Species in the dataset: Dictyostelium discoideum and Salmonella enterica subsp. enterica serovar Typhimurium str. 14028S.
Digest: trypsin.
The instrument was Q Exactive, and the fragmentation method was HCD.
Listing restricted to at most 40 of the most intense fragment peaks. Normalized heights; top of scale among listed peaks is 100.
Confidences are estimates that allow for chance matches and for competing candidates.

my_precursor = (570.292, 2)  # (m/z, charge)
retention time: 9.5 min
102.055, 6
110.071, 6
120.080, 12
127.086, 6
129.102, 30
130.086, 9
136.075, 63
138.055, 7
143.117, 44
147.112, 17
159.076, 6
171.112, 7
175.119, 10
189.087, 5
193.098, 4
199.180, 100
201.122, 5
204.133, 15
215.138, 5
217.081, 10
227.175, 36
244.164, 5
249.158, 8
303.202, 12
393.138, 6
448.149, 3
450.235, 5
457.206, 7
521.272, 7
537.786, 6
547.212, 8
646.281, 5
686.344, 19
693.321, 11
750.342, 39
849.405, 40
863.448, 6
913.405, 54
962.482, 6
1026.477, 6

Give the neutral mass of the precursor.
From (m/z − 1.00728) × 2 we get 1138.569 Da.

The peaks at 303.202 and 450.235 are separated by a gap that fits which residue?
A residue mass of 147.035, that of methionine (M) with oxidation, matches the observed gap of 147.033.

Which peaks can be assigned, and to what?
129.102 (y(1)-H2O) | 130.086 (y(1)-NH3) | 136.075 (imm(Y)) | 147.112 (y(1)) | 199.180 (a(2)) | 204.133 (y(2)) | 227.175 (b(2)) | 303.202 (y(3)) | 393.138 (internal-YGD[Carbamidomethyl]) | 448.149 (internal-GD[Carbamidomethyl]AM[Oxidation]) | 450.235 (y(4)) | 457.206 (y(8)++) | 521.272 (y(5)) | 686.344 (y(7)-CH4SO) | 693.321 (y(6)) | 750.342 (y(7)) | 849.405 (y(8)-CH4SO) | 913.405 (y(8))

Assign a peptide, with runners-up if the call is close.
LLYGD[Carbamidomethyl]AM[Oxidation]VGK
Assignment confidence: 90%
Also possible: -